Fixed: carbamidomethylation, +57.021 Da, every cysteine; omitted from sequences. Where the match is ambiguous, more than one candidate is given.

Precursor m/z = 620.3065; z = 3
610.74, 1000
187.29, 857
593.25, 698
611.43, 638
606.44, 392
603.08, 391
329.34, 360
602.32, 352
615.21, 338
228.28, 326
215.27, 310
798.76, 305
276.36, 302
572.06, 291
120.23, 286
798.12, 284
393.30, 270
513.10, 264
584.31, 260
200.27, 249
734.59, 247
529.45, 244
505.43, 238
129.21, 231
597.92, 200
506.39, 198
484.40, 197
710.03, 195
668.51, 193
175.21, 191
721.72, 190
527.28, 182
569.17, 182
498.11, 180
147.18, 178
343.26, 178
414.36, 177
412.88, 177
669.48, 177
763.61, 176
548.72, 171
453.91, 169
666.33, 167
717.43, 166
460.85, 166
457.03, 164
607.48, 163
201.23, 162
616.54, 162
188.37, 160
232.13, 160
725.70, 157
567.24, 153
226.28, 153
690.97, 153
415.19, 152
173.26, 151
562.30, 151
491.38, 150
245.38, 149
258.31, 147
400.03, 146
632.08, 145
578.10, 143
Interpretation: QEAVTPTLGDIQGGDTEK
Confidence: good
Modifications: none
Chemical formula: C77H127N21O32
Precursor error: +1.1 ppm
Species: Mus musculus
Residues whose order the peaks leave open: Q1-E2, V4-T5, P6-T7, L8-I11, G13-T16
Ions assigned: y6 at 606.44, b3 at 329.34, y2 at 276.36, y7 at 734.59, b5 at 529.45, y1 at 147.18, y7-NH3 at 717.43, y6 M+1 at 607.48, y11^2 at 567.24, b2 at 258.31

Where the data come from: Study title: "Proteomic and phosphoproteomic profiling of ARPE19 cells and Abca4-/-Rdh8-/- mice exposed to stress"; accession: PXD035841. Organisms in this study: Homo sapiens and Mus musculus. Conditions of this sample: genotype: Abca4-/-Rdh8-/- double knockout; material: retina. Enzyme used for proteolysis: trypsin. Recorded with HCD fragmentation (instrument: Orbitrap Fusion Lumos). Fragment tolerance: 0.5 m/z.